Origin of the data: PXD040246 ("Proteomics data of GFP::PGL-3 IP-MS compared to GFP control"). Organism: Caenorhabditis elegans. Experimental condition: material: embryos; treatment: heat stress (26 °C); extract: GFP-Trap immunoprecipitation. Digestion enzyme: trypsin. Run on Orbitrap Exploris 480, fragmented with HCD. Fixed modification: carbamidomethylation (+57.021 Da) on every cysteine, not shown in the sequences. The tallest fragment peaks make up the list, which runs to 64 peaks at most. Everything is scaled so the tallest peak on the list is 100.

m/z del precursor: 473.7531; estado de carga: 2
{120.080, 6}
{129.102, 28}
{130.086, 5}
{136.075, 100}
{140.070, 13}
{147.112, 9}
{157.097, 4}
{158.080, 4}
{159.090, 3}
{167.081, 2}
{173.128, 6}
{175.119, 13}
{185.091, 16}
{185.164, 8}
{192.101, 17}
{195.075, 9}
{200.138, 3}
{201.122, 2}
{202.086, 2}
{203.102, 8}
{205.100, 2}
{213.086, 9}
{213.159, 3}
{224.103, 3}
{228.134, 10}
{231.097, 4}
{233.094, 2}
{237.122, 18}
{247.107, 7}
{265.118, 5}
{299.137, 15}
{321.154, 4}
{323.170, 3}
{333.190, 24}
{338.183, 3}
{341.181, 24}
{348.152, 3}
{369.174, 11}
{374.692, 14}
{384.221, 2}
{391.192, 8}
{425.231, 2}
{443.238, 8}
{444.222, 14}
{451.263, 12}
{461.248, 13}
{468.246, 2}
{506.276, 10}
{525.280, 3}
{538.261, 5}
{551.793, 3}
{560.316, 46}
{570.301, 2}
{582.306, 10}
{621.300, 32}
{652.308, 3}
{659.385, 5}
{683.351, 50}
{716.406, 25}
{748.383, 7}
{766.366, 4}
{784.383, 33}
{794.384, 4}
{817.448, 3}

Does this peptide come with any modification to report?
The answer is no.

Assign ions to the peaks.
147.11  y1
333.19  y2
461.25  y3
560.32  y4
659.39  y5
716.41  y6
817.45  y7
231.10  b2
129.10  y1-H2O
130.09  y1-NH3
443.24  y3-H2O
444.22  y3-NH3
213.09  b2-H2O
369.17  b4-H2O
468.25  b5-H2O
203.10  a2
384.22  internal-GVVQ
159.09  imm(W)

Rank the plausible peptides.
- ETGVVQWK, probability 99%

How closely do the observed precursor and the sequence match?
Theoretical m/z 473.7533; mass error -0.4 ppm.

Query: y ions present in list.
y1, y2, y3, y4, y5, y6 and y7.